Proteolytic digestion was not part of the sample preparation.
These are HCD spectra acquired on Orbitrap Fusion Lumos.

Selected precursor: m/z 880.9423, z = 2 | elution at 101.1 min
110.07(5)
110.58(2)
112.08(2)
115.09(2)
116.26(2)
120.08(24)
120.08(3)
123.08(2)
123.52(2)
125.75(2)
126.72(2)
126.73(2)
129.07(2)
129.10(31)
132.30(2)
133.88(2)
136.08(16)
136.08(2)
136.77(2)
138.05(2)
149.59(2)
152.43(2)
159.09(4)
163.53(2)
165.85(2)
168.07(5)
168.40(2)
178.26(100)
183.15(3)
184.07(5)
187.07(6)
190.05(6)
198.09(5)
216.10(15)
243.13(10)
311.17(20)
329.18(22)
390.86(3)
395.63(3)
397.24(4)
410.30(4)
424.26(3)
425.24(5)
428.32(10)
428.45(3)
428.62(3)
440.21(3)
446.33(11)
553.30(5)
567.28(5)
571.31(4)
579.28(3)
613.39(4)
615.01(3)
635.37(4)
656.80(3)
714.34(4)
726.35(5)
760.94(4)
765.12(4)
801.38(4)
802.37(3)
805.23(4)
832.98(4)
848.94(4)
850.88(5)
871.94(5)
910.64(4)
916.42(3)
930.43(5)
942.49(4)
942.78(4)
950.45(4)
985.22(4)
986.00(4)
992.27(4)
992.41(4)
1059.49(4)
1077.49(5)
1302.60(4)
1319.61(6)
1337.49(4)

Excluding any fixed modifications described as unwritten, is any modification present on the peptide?
No, none.

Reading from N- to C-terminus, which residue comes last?
Glycine, written G.

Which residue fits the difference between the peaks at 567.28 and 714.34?
For a gap of 147.06, the match is phenylalanine (F), with residue mass 147.07.

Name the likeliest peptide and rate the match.
QSLIELFESFKSFEG
Match confidence: 0.99

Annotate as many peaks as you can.
120.08: immonium F
187.07: y2-H2O
198.09: b2-H2O
216.10: b2
311.17: b3-H2O
329.18: b3
424.26: b4-H2O
425.24: b4-NH3
553.30: b5-H2O
567.28: y5
571.31: b5
714.34: y6
801.38: y7
871.94: parent-H2O 2+
930.43: y8
942.49: b8-H2O
1059.49: y9-H2O
1077.49: y9
1319.61: y11

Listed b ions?
b2, b3 and b5.

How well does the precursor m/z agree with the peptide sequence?
We calculate m/z 880.9407, so the error is +1.8 ppm.